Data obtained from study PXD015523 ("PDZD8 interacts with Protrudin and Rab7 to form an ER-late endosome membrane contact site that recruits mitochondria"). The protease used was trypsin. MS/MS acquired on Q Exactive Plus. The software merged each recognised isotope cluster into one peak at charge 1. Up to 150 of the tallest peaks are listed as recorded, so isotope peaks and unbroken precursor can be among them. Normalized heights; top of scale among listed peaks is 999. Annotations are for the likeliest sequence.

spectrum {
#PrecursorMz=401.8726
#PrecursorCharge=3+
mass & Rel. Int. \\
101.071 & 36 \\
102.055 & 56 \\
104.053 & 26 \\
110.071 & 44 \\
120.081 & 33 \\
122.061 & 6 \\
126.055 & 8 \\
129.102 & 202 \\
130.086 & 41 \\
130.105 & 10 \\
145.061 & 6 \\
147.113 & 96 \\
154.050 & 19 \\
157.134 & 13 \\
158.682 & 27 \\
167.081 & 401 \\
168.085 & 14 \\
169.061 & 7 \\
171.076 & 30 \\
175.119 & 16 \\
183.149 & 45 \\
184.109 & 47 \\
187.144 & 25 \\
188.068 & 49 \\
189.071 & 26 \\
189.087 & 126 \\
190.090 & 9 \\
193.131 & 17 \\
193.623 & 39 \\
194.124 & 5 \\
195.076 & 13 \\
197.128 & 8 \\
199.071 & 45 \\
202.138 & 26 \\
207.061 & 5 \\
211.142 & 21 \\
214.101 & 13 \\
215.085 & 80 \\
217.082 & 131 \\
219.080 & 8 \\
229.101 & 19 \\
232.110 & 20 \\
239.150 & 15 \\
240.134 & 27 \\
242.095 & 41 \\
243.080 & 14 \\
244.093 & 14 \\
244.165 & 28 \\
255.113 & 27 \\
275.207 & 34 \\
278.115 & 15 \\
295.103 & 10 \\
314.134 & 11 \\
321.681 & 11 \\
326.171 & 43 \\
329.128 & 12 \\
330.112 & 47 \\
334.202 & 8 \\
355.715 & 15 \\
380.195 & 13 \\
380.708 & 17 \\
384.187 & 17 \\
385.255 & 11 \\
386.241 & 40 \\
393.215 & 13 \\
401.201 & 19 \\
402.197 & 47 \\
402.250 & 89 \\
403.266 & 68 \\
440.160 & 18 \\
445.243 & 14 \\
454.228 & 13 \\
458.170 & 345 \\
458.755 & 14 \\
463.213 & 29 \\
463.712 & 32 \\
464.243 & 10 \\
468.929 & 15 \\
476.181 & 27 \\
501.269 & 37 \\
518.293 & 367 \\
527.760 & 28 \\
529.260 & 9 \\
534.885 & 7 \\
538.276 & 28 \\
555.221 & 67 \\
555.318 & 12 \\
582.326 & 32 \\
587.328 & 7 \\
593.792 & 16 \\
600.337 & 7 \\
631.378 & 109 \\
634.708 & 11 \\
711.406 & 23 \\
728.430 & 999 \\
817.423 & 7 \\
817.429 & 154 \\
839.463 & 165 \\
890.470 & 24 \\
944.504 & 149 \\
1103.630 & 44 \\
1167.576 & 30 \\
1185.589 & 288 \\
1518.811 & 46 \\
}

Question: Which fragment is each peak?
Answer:
* 101.071 = a1
* 102.055 = immonium E
* 104.053 = immonium M
* 129.102 = y1-H2O
* 130.086 = y1-NH3
* 130.105 = y1-H2O iso1
* 147.113 = y1
* 183.149 = internal-PL-CO
* 189.087 = internal-SE-CO
* 190.090 = internal-SE-CO iso1
* 193.623 = y3-NH3^2+
* 194.124 = y3-NH3^2+ iso1
* 199.071 = internal-SE-H2O
* 202.138 = y3^2+
* 211.142 = internal-PL
* 217.082 = internal-SE
* 219.080 = internal-MS
* 232.110 = a2
* 242.095 = b2-H2O
* 243.080 = b2-NH3
* 244.093 = internal-DQ
* 275.207 = y2
* 314.134 = internal-SEP
* 326.171 = internal-PLD
* 329.128 = b3-H2O
* 330.112 = b3-NH3
* 355.715 = y6-H2O^2+
* 385.255 = y3-H2O
* 386.241 = y3-NH3
* 454.228 = internal-PLDQ
* 458.170 = b4-H2O
* 464.243 = y8-NH3^2+
* 476.181 = b4
* 501.269 = y4-NH3
* 518.293 = y4
* 538.276 = y9^2+
* 555.221 = b5-H2O
* 582.326 = internal-PLDQK
* 631.378 = y5
* 711.406 = y6-NH3
* 728.430 = y6
* 839.463 = y7-H2O
* 944.504 = y8

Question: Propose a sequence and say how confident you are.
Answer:
* QMSEPLDQKK (very strong)

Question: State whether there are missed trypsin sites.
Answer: Missed after K9; count 1.

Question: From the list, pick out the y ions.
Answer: y1, y2, y3, y4, y5, y6, y8 and y9.

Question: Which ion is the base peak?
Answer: You are looking at y6 at m/z 728.430, which corresponds to the last 6 residues (PLDQKK), charge 1+.